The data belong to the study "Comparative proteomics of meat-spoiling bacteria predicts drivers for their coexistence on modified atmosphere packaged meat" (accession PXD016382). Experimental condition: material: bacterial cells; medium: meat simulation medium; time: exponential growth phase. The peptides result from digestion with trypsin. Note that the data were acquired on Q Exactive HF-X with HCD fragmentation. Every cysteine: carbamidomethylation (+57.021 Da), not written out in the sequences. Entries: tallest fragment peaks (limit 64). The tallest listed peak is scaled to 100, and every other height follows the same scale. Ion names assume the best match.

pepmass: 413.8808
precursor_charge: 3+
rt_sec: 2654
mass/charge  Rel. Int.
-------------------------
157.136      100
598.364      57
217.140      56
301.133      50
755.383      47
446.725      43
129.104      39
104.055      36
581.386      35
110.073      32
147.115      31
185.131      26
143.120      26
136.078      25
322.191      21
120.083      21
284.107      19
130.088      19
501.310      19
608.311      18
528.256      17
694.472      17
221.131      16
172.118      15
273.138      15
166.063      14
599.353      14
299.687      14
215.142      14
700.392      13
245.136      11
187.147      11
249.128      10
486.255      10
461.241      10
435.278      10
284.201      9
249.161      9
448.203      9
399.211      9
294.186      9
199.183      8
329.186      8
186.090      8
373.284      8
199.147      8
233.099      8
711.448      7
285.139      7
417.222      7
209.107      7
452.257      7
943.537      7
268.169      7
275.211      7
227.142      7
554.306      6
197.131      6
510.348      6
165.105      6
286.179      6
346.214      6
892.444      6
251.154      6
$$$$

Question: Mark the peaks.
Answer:
* 110.073 = H immonium
* 120.083 = F immonium
* 129.104 = y1-H2O+
* 130.088 = y1-NH3+
* 136.078 = Y immonium
* 147.115 = y1+
* 157.136 = a2+
* 185.131 = b2+
* 329.186 = y3-NH3+
* 346.214 = y3+
* 446.725 = y7++
* 448.203 = int YHF
* 461.241 = y4+
* 528.256 = y8++
* 608.311 = y5+
* 755.383 = y6+
* 892.444 = y7+

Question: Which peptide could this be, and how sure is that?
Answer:
#1 AIYHFFDQAK, secure
Probable co-eluting peptide: IALTMLPPEKK [z=3] - y2+ 275.211, y4+ 501.310, y5+ 598.364, y6+ 711.448, y8+ 943.537